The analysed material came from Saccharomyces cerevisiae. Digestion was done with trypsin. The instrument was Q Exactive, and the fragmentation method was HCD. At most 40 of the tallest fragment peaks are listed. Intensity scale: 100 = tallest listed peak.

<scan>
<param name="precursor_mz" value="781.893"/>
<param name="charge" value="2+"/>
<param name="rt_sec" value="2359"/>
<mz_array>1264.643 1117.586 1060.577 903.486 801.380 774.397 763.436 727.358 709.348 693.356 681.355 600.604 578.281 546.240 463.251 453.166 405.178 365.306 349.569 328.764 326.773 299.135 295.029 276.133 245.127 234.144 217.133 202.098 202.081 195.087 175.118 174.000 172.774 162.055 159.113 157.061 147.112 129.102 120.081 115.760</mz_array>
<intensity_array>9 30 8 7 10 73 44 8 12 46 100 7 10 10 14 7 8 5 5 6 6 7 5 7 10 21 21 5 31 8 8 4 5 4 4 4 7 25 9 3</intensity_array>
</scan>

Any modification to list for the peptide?
No.

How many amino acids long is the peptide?
The peptide is 15 residues long.

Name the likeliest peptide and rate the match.
SNPFGSAKPVDTQSK
Match confidence: confident, 99%

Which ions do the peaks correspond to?
120.081 is imm. F | 129.102 is y1-H2O | 147.112 is y1 | 202.081 is b2 | 217.133 is int. PF-CO | 234.144 is y2 | 245.127 is int. PF | 299.135 is b3 | 463.251 is y4 | 578.281 is y5 | 681.355 is y13 2+ | 774.397 is y7 | 1117.586 is y11 | 1264.643 is y12

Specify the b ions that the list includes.
b2 and b3.

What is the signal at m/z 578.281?
m/z 578.281 represents y5, namely the last 5 residues (DTQSK), charge 1+.